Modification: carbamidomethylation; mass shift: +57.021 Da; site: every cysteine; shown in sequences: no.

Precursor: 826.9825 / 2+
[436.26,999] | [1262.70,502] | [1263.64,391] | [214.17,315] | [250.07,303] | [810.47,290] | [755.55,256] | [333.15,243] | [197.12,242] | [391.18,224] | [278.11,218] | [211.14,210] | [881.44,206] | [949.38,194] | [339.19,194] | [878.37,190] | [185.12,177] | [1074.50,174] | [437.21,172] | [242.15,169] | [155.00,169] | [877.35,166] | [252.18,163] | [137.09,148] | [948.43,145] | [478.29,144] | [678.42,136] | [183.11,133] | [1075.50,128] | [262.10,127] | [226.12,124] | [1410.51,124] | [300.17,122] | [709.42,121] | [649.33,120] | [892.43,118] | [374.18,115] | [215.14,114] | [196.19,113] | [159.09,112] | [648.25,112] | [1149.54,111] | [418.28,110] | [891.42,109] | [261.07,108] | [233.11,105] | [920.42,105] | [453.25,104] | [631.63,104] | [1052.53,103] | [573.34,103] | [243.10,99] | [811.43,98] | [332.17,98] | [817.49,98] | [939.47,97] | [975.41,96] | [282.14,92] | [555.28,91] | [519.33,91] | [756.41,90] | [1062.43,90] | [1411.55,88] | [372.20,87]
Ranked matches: {"NYLPLLEPVK(+8)PEPK(+8)": 0.99}
Intensity explained: 30%
Species: Homo sapiens
Measured neutral mass: 1651.950 Da
Fragment matches:
* 155.00 = y1
* 252.18 = y2
* 478.29 = y4
* 810.47 = y7
* 939.47 = y8
* 1052.53 = y9
* 1262.70 = y11
* 278.11 = b2
* 391.18 = b3
* 137.09 = y1-H2O
* 261.07 = b2-NH3
* 374.18 = b3-NH3
* 250.07 = a2
* 573.34 = a5
* 811.43 = y7 M+1
* 1263.64 = y11 M+1

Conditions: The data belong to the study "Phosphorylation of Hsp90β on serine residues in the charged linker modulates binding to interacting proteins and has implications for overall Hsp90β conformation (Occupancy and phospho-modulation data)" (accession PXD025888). Sample source (organism): Homo sapiens. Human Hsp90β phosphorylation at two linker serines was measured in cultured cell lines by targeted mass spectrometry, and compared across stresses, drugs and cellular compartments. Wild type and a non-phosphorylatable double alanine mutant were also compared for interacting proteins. The instrument was Orbitrap Fusion. Fragment masses are of low resolution, good to about 0.5 m/z.